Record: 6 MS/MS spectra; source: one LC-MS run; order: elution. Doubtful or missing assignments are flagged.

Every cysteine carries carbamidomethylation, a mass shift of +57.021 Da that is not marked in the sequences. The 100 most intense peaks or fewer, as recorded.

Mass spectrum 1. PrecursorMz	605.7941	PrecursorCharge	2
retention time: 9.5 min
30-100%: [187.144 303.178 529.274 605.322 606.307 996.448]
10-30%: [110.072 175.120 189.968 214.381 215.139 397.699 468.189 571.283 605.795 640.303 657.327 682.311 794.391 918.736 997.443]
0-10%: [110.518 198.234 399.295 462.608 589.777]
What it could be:
* TISDHQPEQR, 99%
Modified residues: none
Elemental formula: C49H79N17O19
Mass error: -0.1 ppm
Intensity explained: 63%
Termini: one end was not made by the enzyme
Peak assignments:
110.072,Imm-H
175.120,y_1
187.144,a_2
215.139,b_2
303.178,y_2
397.699,y_6²⁺
529.274,y_4
605.795,prec²⁺
640.303,y_5-NH3
657.327,y_5
682.311,b_6
794.391,y_6
996.448,y_8
997.443,y_8 iso1

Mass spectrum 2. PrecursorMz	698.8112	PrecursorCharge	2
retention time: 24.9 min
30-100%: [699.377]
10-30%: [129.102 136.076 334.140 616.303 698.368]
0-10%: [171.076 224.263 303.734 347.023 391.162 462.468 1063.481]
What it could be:
* [Delta:H(2)C(2)]-SGYGFNEPEQSR, 40%
* none of these, 60%
Peak assignments:
136.076,Imm-Y
171.076,b_2
334.140,b_3
391.162,b_4
616.303,y_5
1063.481,y_9

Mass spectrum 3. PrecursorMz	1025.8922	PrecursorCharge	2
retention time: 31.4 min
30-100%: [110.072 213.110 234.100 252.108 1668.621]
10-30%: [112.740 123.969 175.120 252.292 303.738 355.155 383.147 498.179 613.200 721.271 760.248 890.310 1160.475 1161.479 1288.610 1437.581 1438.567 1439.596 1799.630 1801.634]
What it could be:
* GGHMDDGGYSMNFN[Deamidated]MSSSR, 40%
* GGHMDDGGYSMN[Deamidated]FNMSSSR, 25%
* GGHMDDGGYSMNFNMSSSR with an M+1 precursor, 5%
* none of these, 30%
Peak assignments (best match):
110.072,Imm-H
175.120,y_1
234.100,b_3-H2O
252.108,b_3
355.155,a_4
383.147,b_4
498.179,b_5
613.200,b_6
890.310,b_9
1161.479,y_10
1438.567,y_13
1668.621,y_15
1799.630,y_16

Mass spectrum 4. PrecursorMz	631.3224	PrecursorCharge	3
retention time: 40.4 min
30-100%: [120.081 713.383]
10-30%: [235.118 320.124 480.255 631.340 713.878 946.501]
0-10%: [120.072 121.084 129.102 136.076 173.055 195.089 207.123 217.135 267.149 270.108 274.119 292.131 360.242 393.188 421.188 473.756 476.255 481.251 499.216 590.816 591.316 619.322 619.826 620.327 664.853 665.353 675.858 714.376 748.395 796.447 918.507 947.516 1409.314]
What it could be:
* GDFFPPERPQQLPHGLG, 90%
Modified residues: none
Elemental formula: C87H126N24O24
Mass error: +4.1 ppm
Intensity explained: 60%
Termini: one end was not made by the enzyme
Peak assignments:
120.081,Imm-F
121.084,Imm-F iso1
173.055,b_2
195.089,int HG
207.123,int PH-CO
235.118,int PH
292.131,a_3
320.124,b_3
473.756,y_9²⁺
480.255,y_5
664.853,y_12²⁺
665.353,y_12²⁺ iso1
713.383,y_13²⁺
946.501,y_9

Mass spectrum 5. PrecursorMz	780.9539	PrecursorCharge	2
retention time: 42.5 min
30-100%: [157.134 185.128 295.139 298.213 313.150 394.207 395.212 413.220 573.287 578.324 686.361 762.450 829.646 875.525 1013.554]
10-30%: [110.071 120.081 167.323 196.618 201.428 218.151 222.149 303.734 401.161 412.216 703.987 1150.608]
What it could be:
* AILIHDVLLPEEAK, 99%
Modified residues: none
Elemental formula: C72H121N17O21
Mass error: +0.6 ppm
Intensity explained: 49%
Termini: one end was not made by the enzyme
Peak assignments:
110.071,Imm-H
157.134,a_2
185.128,b_2
218.151,y_2
298.213,b_3
573.287,y_5
686.361,y_6
762.450,b_7
875.525,b_8
1013.554,y_9
1150.608,y_10

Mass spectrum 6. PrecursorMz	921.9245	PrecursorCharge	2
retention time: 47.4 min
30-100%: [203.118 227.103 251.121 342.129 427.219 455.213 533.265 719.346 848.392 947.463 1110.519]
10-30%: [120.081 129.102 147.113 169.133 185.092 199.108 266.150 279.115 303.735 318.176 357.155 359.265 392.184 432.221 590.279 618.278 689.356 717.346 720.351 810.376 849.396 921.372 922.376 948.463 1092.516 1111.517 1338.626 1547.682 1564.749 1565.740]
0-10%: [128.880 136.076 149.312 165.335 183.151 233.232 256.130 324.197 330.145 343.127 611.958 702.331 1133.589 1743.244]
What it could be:
* FMPEDIYVEWTNNGK, 99%
Modified residues: none
Elemental formula: C84H119N19O26S
Mass error: +2.7 ppm
Intensity explained: 65%
Termini: one end was not made by the enzyme
Peak assignments:
120.081,Imm-F
129.102,y_1-H2O
136.076,Imm-Y
147.113,y_1
199.108,int PE-CO
227.103,int PE
251.121,a_2
279.115,b_2
318.176,y_3
342.129,int PED
392.184,int DIY
432.221,y_4
455.213,int PEDI
533.265,y_5
618.278,int PEDIY
717.346,int PEDIYV
719.346,y_6
720.351,y_6 iso1
848.392,y_7
849.396,y_7 iso1
947.463,y_8
948.463,y_8 iso1
1092.516,y_9-H2O
1110.519,y_9
1111.517,y_9 iso1
1338.626,y_11
1547.682,y_13-NH3

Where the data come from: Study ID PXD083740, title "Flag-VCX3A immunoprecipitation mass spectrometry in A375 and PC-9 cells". Species of origin: Homo sapiens. Sample details: material: nuclear extract; genotype: doxycycline-inducible 3xFlag-VCX3A; extract: anti-Flag immunoprecipitate. Protease: trypsin. Data were collected with HCD fragmentation on Q Exactive HF.